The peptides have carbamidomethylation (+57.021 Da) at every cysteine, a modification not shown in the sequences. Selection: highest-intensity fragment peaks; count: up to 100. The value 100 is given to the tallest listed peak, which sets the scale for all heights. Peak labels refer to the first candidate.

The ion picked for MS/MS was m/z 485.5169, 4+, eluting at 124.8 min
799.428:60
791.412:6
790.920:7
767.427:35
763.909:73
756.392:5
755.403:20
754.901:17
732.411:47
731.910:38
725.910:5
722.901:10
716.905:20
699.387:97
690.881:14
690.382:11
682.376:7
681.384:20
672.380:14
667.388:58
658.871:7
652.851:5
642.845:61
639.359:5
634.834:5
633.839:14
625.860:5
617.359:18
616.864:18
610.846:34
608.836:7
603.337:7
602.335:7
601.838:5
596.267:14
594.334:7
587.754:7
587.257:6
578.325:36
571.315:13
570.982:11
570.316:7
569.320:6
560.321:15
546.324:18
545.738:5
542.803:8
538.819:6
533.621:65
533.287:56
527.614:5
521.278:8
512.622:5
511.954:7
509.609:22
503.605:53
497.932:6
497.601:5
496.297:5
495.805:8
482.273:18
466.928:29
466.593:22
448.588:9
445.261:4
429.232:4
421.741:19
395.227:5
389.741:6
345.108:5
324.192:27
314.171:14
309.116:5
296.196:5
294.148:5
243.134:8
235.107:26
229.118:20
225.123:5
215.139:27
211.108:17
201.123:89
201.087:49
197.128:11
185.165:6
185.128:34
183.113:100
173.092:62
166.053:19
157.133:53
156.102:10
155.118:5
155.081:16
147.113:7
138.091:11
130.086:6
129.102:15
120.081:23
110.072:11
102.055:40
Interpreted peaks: 166.053 y1 +M[+15.9949], 294.148 y2 +K, 421.741 y6^2, 542.803 y8^2 +LE, 578.325 y9^2 +A, 642.845 y10^2 +E, 699.387 y11^2 +L, 466.593 y11^3, 763.909 y12^2 +E, 509.609 y12^3, 799.428 y13^2 +A, 533.287 y13^3, 570.982 y14^3 +L, 229.118 b2 +EV, 389.741 y6-CH4SO^2, 546.324 y9-CH4SO^2, 569.320 y9-H2O^2, 610.846 y10-CH4SO^2, 633.839 y10-H2O^2, 667.388 y11-CH4SO^2, 690.382 y11-H2O^2, 690.881 y11-NH3^2, 731.910 y12-CH4SO^2, 754.901 y12-H2O^2, 767.427 y13-CH4SO^2, 790.920 y13-NH3^2, 211.108 b2-H2O, 324.192 b3-H2O, 395.227 b4-H2O, 102.055 a1, 201.123 a2, 314.171 int LAE, 110.072 imm. H, 466.928 y11^3 iso1, 533.621 y13^3 iso1, 571.315 y14^3 iso1, 732.411 y12-CH4SO^2 iso1, 755.403 y12-H2O^2 iso1
Proposed sequence: EVLAELEALERRVHKM[+15.9949] [almost certain]
Molecular formula: C83H143N25O26S
Calculated monoisotopic mass: 1938.0357 Da
Precursor mass error: +1.4 ppm
Intensity explained: 57%
Cleavages seen: 10 of 15
Measured neutral mass: 1938.038 Da

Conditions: Sample from Homo sapiens. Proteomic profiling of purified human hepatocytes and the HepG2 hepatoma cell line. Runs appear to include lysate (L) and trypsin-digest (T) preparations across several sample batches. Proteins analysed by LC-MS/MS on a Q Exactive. Sample details: method: Q Exactive, LC-MS/MS. The technique used to fragment the peptides was HCD.